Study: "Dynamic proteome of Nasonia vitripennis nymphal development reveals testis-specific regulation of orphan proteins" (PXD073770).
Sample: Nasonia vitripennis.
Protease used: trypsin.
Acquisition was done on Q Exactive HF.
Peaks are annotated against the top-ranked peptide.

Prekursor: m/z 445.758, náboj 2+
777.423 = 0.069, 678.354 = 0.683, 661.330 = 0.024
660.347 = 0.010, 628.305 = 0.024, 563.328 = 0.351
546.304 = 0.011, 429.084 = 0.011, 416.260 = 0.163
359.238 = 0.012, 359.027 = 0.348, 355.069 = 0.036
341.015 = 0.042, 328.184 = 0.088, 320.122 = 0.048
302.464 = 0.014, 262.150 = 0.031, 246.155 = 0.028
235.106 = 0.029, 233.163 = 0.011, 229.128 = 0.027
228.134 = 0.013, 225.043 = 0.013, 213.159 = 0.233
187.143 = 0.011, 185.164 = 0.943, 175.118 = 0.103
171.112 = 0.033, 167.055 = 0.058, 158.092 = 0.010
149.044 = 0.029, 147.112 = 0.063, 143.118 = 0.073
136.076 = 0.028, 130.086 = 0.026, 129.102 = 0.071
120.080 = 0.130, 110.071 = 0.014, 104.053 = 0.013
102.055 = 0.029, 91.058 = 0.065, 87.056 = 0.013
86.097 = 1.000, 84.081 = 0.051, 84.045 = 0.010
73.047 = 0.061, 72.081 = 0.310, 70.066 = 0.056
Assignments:
| m/z | ion |
|---|---|
| 72.08 | V immonium |
| 86.10 | L/I immonium |
| 120.08 | F immonium |
| 143.12 | internal-GL-CO |
| 158.09 | y1-NH3 |
| 171.11 | internal-GL |
| 175.12 | y1 |
| 185.16 | a2 |
| 213.16 | b2 |
| 229.13 | y2-NH3 |
| 246.16 | y2 |
| 320.12 | internal-DFG |
| 328.18 | b3 |
| 359.24 | y3 |
| 416.26 | y4 |
| 546.30 | y5-NH3 |
| 563.33 | y5 |
| 660.35 | y6-H2O |
| 661.33 | y6-NH3 |
| 678.35 | y6 |
| 777.42 | y7 |
Proposed peptides:
#1 LVDFGLAR	99%
Formula: C41H67N11O11 | Calculated mass: 889.5022 Da | Bond coverage: 7 of 7 | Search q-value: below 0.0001 | Measured neutral mass: 889.501 Da | Residues the ladder does not order: none